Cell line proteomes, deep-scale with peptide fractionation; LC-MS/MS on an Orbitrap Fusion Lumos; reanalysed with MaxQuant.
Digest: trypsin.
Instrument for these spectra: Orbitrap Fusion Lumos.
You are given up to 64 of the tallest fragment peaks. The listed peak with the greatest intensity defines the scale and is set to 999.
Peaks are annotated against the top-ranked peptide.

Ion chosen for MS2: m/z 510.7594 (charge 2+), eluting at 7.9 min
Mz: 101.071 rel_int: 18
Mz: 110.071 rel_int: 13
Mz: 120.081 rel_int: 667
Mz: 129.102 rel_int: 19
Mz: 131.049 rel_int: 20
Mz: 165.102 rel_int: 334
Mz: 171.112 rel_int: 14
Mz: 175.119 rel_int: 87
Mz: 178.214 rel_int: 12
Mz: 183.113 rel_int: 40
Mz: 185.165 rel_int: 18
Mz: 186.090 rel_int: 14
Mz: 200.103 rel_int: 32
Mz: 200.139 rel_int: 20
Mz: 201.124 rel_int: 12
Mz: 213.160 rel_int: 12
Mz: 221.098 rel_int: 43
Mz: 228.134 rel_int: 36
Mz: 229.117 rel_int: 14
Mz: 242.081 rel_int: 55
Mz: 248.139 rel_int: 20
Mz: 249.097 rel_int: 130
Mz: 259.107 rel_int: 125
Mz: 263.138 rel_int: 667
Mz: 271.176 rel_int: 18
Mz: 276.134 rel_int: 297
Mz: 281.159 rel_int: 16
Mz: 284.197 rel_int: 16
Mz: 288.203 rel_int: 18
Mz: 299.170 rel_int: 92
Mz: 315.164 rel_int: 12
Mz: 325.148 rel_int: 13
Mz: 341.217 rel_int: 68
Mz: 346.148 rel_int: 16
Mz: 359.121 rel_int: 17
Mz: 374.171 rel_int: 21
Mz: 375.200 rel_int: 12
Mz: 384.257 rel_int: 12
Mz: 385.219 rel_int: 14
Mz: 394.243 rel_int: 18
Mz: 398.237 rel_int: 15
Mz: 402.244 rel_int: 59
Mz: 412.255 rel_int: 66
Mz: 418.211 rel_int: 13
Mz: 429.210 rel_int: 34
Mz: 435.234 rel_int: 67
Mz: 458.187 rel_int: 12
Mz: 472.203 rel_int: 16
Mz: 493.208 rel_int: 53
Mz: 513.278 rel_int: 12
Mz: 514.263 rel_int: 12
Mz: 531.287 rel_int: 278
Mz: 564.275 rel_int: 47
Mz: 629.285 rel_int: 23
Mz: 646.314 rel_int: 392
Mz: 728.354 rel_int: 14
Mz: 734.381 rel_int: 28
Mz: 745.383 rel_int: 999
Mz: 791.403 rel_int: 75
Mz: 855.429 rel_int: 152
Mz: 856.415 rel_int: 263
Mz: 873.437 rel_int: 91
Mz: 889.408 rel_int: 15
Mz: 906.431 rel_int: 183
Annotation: 175.119: y1 | 288.203: y2 | 402.244: y3 | 531.287: y4 | 646.314: y5 | 745.383: y6 | 873.437: y7 | 276.134: b2 | 375.200: b3 | 271.176: y2-NH3 | 385.219: y3-NH3 | 513.278: y4-H2O | 514.263: y4-NH3 | 629.285: y5-NH3 | 728.354: y6-NH3 | 855.429: y7-H2O | 856.415: y7-NH3 | 259.107: b2-NH3 | 248.139: a2 | 200.139: int(QV-CO) | 228.134: int(QV) | 359.121: int(DEN) | 458.187: int(VDEN) | 472.203: int(QVDE) | 101.071: imm. Q | 120.081: imm. F
Proposed peptides:
1) FQVDENIR (0.99)
Monoisotopic mass: 1019.5036 Da
Explained intensity: 61%
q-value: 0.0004
Observed mass: 1019.504 Da